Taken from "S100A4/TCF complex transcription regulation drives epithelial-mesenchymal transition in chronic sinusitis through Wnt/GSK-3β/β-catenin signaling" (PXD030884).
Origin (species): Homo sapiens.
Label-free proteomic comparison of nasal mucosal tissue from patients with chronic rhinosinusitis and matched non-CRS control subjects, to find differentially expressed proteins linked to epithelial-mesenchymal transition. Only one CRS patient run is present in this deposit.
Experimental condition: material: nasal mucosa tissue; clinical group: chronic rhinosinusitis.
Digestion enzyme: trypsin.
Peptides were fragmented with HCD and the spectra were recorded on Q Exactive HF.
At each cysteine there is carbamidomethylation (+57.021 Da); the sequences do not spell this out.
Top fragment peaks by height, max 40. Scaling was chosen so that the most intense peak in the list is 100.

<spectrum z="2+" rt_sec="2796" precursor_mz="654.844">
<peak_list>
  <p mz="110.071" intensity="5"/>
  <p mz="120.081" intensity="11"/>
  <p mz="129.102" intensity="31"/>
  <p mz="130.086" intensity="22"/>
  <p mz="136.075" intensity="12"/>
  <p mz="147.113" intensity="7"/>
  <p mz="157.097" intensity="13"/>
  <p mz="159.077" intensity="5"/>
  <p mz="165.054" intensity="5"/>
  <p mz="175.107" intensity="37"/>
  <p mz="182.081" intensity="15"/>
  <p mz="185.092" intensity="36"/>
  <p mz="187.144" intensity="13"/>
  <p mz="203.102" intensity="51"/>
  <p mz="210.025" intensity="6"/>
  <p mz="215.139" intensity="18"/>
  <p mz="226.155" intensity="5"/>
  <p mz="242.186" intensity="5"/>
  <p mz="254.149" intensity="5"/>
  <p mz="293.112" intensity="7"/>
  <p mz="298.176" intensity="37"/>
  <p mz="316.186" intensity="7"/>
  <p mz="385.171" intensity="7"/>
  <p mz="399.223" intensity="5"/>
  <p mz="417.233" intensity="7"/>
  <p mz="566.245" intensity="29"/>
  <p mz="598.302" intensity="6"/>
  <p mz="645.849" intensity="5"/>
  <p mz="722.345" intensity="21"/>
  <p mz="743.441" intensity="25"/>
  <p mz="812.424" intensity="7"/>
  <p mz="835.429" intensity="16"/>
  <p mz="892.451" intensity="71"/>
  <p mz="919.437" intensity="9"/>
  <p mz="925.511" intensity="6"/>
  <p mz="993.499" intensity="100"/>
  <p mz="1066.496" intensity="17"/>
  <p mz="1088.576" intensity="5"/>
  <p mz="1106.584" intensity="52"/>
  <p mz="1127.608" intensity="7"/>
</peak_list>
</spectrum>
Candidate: TTLTGLRPGTEY (secure, 99%)
Explained intensity: 78%; Cleavages seen: 7 of 11; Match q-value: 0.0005; Species: Homo sapiens; Observed mass: 1307.673 Da; Order taken from the database: P8-E11
Peak assignments: {"182.081": "y(1)", "566.245": "y(5)", "722.345": "y(6)", "835.429": "y(7)", "892.451": "y(8)", "993.499": "y(9)", "1106.584": "y(10)", "203.102": "b(2)", "316.186": "b(3)", "417.233": "b(4)", "743.441": "b(7)", "1127.608": "b(11)", "293.112": "y(2)-H2O", "1088.576": "y(10)-H2O", "185.092": "b(2)-H2O", "298.176": "b(3)-H2O", "399.223": "b(4)-H2O", "175.107": "a(2)", "159.077": "int(TG)", "187.144": "int(TL-CO)", "215.139": "int(TL)", "385.171": "int(PGTE)", "136.075": "imm(Y)"}